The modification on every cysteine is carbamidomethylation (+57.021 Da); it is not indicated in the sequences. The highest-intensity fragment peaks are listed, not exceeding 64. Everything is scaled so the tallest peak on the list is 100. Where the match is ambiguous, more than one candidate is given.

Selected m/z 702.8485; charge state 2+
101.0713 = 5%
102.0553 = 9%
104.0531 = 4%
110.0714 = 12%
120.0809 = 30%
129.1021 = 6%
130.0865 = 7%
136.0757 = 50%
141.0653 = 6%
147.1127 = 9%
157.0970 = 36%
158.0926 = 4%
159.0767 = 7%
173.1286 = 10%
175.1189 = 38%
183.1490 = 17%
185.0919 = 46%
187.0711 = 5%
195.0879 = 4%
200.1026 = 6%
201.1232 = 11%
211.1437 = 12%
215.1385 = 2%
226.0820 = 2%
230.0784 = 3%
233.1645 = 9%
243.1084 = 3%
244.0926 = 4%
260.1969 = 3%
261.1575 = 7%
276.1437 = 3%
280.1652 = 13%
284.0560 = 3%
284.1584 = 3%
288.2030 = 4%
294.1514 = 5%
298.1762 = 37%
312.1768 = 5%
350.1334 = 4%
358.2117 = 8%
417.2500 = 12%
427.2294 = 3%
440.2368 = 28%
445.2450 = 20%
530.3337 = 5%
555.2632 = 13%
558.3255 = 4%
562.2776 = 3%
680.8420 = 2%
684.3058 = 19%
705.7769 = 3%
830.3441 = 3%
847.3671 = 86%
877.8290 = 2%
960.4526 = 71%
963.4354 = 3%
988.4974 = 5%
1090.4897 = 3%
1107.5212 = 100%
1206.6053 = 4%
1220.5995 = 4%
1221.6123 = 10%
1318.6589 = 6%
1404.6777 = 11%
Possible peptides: {"SPIFLYEDQHR": "99%"}
Elemental formula: C64H93N17O19
Calculated mass: 1403.6834 Da
Precursor error: -0.7 ppm
Share of listed intensity explained: 82%
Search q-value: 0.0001
From protein: Collagen alpha-2(XI) chain isoform X1 (col11a2, A0AB32T5W0)
Position in protein: 123-133
Organism: Danio rerio
Fragment ions:
m/z 1107.5212: y8
m/z 847.3671: y6
m/z 960.4526: y7
m/z 136.0757: immonium Y
m/z 185.0919: b2
m/z 175.1189: y1
m/z 298.1762: b3
m/z 157.0970: a2
m/z 120.0809: immonium F
m/z 440.2368: y3
m/z 445.2450: b4
m/z 684.3058: y5
m/z 183.1490: internal PI-CO
m/z 555.2632: y4
m/z 280.1652: b3-H2O
m/z 417.2500: a4
m/z 110.0714: immonium H
m/z 211.1437: internal PI
m/z 233.1645: internal IF-CO
m/z 102.0553: immonium E
m/z 358.2117: internal PIF
m/z 261.1575: internal IF
m/z 101.0713: immonium Q
m/z 312.1768: y2
m/z 530.3337: a5
m/z 158.0926: y1-NH3
m/z 244.0926: internal DQ
m/z 1220.5995: y9
m/z 558.3255: b5
m/z 830.3441: y6-NH3
m/z 427.2294: b4-H2O
m/z 1090.4897: y8-NH3

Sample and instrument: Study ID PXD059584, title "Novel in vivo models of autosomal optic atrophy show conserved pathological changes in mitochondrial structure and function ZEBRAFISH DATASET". Taxon: Danio rerio. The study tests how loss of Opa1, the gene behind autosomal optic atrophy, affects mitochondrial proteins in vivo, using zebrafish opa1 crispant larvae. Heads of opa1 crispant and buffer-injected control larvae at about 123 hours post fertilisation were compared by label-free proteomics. 25 larval heads lysed in LYSE buffer with beads and sonication; iST kit (PreOmics) digestion; C18 nano-LC (Ultimate 3000 RSLCnano) on Q Exactive, HCD; MaxQuant label-free quantification. Experimental condition: material: larval heads. Digestion protease: trypsin. Spectra from Q Exactive. Fragments with a clear isotope pattern were recalculated as singly charged ions.